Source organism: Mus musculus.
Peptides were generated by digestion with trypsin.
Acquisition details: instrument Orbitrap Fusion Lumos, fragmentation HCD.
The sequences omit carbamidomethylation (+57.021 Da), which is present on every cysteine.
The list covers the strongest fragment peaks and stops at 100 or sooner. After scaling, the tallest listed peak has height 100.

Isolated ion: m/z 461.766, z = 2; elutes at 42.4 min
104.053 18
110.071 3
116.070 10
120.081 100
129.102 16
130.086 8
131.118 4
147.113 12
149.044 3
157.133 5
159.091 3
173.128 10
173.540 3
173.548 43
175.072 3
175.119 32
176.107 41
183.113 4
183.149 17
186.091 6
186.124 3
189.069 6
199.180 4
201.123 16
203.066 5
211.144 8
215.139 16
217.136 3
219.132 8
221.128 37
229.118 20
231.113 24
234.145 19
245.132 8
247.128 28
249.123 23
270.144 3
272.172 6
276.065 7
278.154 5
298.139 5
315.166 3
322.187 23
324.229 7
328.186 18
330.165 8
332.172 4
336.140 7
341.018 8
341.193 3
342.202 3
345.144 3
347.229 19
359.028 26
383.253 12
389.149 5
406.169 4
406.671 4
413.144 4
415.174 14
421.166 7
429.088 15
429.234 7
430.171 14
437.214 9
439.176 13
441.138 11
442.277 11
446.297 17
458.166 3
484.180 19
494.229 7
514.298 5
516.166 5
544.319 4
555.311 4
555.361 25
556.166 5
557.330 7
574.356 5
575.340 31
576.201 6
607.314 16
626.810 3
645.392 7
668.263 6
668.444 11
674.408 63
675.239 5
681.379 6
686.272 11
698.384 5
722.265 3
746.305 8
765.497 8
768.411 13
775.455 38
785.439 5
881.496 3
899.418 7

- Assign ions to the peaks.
  120.081: Imm-F, 674.408: y6, 775.455: y7, 221.128: a2, 575.340: y5, 231.113: b2-H2O, 249.123: b2, 347.229: y3, 234.145: y2, 328.186: internal VEV, 446.297: y4, 129.102: y1-H2O, 215.139: y4-NH3(2+), 147.113: y1, 330.165: internal TVE, 130.086: y1-NH3, 557.330: y5-H2O, 429.234: internal TVEV, 342.202: internal EVL

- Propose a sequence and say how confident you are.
    FTVEVLSK	0.99

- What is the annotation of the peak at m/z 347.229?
  m/z 347.229 is labelled y3, which refers to the last 3 residues (LSK), charge 1+.